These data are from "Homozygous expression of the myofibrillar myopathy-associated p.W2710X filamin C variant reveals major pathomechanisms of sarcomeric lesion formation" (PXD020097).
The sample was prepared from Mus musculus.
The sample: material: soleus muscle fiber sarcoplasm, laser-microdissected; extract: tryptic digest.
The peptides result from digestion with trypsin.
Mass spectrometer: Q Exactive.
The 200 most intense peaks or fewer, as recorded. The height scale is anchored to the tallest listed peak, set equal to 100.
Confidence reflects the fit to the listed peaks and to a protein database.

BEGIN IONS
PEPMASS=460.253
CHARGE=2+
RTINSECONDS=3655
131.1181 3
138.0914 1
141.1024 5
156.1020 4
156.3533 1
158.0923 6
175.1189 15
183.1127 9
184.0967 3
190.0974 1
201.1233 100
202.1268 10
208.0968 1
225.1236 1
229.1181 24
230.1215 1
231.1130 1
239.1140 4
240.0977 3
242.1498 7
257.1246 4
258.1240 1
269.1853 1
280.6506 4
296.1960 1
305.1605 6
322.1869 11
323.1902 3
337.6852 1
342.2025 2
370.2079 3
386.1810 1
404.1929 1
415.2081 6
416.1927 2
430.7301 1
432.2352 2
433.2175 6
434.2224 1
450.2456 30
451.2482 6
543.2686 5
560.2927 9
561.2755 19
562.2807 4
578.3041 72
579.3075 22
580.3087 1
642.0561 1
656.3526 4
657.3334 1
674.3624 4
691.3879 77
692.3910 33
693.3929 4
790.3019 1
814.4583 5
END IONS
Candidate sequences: {"DLLQQFR": "very high"}
Elemental formula: C41H66N12O12
Calculated mass: 918.4923 Da
Explained intensity: 87%
Backbone bonds with an ion: 5 of 6
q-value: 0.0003
Order not fixed by the main ion series: D1-L2
Peaks accounted for: {"201.1233": "a2", "691.3879": "y5", "578.3041": "y4", "692.3910": "y5 isotope", "450.2456": "y3", "229.1181": "b2", "579.3075": "y4 isotope", "561.2755": "y4-NH3", "175.1189": "y1", "322.1869": "y2", "202.1268": "a2 isotope", "560.2927": "y4-H2O", "242.1498": "int. LQ", "433.2175": "y3-NH3", "451.2482": "y3 isotope", "158.0923": "y1-NH3", "305.1605": "y2-NH3", "693.3929": "y5 2nd isotope", "562.2807": "y4-NH3 isotope", "674.3624": "y5-NH3", "257.1246": "int. QQ", "323.1902": "y2 isotope", "370.2079": "int. LQQ", "432.2352": "y3-H2O", "342.2025": "b3", "337.6852": "y5-NH3 2+", "404.1929": "int. QQF", "434.2224": "y3-NH3 isotope", "580.3087": "y4 2nd isotope", "230.1215": "b2 isotope"}